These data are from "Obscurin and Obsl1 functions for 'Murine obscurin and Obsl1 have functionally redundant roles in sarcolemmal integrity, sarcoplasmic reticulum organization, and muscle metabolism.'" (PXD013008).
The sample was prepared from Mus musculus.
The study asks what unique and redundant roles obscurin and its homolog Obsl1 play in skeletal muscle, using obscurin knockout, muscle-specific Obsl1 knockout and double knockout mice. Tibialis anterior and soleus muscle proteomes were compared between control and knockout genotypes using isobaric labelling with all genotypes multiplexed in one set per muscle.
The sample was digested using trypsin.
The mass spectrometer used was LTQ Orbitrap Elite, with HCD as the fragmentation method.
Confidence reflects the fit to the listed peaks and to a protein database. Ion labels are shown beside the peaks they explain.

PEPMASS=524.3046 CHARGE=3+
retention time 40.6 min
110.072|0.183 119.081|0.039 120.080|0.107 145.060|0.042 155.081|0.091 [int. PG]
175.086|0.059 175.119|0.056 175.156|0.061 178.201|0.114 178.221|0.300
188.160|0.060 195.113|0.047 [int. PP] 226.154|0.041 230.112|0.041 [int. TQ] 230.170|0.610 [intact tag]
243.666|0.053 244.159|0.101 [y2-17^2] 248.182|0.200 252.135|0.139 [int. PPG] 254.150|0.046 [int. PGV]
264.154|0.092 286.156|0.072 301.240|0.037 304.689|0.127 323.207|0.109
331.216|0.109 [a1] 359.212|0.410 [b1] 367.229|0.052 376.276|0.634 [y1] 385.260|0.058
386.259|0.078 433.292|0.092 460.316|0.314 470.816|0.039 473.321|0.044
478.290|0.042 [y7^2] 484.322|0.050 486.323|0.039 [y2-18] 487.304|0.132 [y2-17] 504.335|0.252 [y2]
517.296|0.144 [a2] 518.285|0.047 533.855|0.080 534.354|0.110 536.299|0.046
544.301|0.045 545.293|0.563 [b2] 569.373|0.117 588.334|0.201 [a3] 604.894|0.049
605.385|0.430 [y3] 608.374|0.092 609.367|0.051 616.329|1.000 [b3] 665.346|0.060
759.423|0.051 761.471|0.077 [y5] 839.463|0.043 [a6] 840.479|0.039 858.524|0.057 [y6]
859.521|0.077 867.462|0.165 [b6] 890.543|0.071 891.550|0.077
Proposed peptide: [TMT6plex]-EWAPPGVTQK[TMT6plex]
Confidence: 0.99
Alternative assignments: -
Modified residues: a TMT 6/10/11-plex tag on the N-terminus and a TMT 6/10/11-plex tag on K10; Elemental formula: C67[13C]8H117N15[15N]2O19; Calculated monoisotopic mass: 1569.8921 Da; Precursor error: -0.1 ppm; Explained intensity: 61%; Bond coverage: 9 of 9; From protein: LIM and cysteine-rich domains protein 1 (Lmcd1, Q8VEE1); Protein's organism: Mus musculus; Neutral mass: 1569.892 Da; Specificity: one end was not made by the enzyme; Residues whose order the peaks leave open: none